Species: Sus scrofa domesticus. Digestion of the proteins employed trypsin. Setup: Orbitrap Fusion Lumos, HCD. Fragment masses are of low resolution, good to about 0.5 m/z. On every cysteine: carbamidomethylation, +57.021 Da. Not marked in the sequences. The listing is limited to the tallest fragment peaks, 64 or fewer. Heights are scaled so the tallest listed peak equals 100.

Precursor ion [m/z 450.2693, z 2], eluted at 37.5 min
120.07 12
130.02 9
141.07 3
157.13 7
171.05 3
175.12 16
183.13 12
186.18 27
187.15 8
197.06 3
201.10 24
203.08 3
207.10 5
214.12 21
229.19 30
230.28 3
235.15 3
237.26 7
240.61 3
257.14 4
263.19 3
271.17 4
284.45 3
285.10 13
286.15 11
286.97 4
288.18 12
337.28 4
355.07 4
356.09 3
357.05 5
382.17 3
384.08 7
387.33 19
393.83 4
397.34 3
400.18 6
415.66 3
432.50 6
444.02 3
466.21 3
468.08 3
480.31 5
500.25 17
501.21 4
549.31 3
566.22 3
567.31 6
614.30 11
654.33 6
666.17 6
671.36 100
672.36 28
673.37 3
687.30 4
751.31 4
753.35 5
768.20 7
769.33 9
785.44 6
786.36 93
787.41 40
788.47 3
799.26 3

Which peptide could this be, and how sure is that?
IDGNLVIR
Reliability: probable
Runners-up: VEGTIKPR [unlikely]
Different peptides fit this precursor.

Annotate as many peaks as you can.
175.12  y1
288.18  y2
387.33  y3
500.25  y4
614.30  y5
671.36  y6
786.36  y7
229.19  b2
400.18  b4
157.13  y1-H2O
271.17  y2-NH3
654.33  y6-NH3
769.33  y7-NH3
382.17  b4-H2O
201.10  a2
501.21  y4 isotope
672.36  y6 isotope
787.41  y7 isotope

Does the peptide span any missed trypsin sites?
No.

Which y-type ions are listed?
y1, y2, y3, y4, y5, y6 and y7.